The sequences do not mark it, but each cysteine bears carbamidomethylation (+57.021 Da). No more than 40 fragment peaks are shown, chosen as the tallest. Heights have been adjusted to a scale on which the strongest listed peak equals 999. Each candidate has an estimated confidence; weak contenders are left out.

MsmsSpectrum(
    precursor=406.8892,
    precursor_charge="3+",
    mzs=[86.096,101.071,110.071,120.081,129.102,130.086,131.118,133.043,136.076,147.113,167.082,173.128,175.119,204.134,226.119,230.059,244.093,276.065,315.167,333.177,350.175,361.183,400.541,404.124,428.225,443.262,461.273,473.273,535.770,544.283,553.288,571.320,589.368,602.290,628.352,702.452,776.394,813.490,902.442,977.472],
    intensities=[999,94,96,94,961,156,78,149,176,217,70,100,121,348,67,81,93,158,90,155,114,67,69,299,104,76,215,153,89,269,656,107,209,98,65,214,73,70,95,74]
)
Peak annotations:
- y1 +K, 147.11
- y2 +G, 204.13
- y3 +E, 333.18
- y4 +K, 461.27
- y5 +K, 589.37
- y6 +L, 702.45
- y8(2+) +DQ, 473.27
- y9(2+) +C, 553.29
- y1-H2O, 129.10
- y1-NH3, 130.09
- y3-H2O, 315.17
- y4-H2O, 443.26
- y7-NH3, 813.49
- y9-H2O(2+), 544.28
- int DQ, 244.09
- int CD, 276.07
- int CDQ, 404.12
- immonium L/I, 86.10
- immonium Q, 101.07
- immonium C(cam), 133.04
Possible identities:
1. ICDQLKKEGK [0.99]
Elemental formula: C51H91N15O17S; Explained intensity: 75%; Observed mass: 1217.646 Da; Order not shown by the fragments: D3-Q4

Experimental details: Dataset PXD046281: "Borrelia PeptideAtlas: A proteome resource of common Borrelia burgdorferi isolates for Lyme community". The sample comes from Borreliella burgdorferi. The sample: run type: fraction series; strain: B31-5A4; extract: total proteome, high pH reversed-phase fractionation; fraction: fraction 13.